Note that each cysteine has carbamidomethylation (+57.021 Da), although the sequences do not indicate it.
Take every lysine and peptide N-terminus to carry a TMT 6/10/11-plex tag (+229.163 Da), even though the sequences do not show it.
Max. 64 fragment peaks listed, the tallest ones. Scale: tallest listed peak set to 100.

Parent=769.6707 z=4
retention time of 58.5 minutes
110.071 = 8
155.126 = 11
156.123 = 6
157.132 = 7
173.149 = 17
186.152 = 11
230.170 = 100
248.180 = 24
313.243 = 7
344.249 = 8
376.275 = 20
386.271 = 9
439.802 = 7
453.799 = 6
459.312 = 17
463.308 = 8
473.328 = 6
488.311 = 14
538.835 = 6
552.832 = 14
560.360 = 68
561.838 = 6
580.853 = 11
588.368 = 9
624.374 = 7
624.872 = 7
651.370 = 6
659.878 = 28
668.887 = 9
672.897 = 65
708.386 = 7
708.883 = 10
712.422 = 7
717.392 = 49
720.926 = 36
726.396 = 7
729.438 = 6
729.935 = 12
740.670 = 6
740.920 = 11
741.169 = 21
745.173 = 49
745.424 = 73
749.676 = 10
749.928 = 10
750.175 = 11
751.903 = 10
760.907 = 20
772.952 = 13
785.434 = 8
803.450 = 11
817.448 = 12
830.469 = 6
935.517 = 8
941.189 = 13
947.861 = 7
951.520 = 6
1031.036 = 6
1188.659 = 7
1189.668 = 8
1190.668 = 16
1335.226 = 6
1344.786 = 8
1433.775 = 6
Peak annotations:
m/z 376.275: y(1)+
m/z 463.308: y(2)+
m/z 560.360: y(3)+
m/z 459.312: y(4)++
m/z 580.853: y(7)++
m/z 624.374: y(8)++
m/z 1344.786: y(9)+
m/z 672.897: y(9)++
m/z 729.438: y(10)++
m/z 772.952: y(11)++
m/z 830.469: y(12)++
m/z 386.271: b(1)+
m/z 453.799: b(3)++
m/z 720.926: y(10)-NH3++
m/z 488.311: b(4)-H3PO4++
m/z 552.832: b(5)-H3PO4++
m/z 659.878: b(7)-H3PO4++
m/z 1433.775: b(8)-H3PO4+
m/z 717.392: b(8)-H3PO4++
m/z 760.907: b(9)-H3PO4++
m/z 817.448: b(10)-H3PO4++
m/z 1031.036: b(15)-H3PO4++
m/z 745.173: p-H3PO4++++
m/z 785.434: int PSGGEK
m/z 230.170: intact tag
m/z 624.872: y(8)++ isotope
m/z 745.424: p-H3PO4++++ isotope
Interpretation: RKYS(ph)EVDDSLPSGGEKPSK (prob. 99%)
Modified residues: phosphorylation on S4
Elemental formula: C120[13C]16H224N29[15N]4O44P
Taxon: Homo sapiens
Precursor neutral mass: 3074.654 Da

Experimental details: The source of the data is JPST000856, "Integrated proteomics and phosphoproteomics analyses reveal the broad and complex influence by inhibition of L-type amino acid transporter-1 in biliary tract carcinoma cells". The sample material stems from Homo sapiens. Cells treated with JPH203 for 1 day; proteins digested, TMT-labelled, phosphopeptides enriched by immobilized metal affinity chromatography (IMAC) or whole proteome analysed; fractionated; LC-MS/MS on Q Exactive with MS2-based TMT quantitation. Enzymatic digestion was performed using trypsin. Spectrometer: Q Exactive.